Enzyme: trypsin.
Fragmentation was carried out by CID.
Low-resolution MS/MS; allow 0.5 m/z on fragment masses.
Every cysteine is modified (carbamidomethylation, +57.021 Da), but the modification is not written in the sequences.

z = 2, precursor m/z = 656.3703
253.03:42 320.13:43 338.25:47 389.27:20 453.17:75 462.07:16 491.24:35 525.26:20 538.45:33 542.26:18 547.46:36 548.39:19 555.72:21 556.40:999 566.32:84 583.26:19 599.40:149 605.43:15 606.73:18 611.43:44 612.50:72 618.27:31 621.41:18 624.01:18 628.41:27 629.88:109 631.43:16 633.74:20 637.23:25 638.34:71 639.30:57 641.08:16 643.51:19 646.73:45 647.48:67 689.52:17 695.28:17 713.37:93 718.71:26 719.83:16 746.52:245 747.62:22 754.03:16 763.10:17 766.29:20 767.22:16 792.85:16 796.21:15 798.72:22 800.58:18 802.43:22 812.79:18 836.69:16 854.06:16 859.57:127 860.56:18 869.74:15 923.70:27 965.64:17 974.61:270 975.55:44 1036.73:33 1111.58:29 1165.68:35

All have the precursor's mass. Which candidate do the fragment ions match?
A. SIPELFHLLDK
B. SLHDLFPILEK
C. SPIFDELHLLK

The answer is B. Matching b and y ions: 5 for A, 17 for B and 5 for C.

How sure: confident
What each peak is: b3-18 = 320.13, b3 = 338.25, y3 = 389.27, b4 = 453.17, y9^2 = 556.40, b5 = 566.32, y5 = 599.40, parent-18^2 = 647.48, b6 = 713.37, y6 = 746.52, y6 iso1 = 747.62, y7 = 859.57, y7 iso1 = 860.56, y8 = 974.61, y8 iso1 = 975.55, b9 = 1036.73, y9 = 1111.58, b10 = 1165.68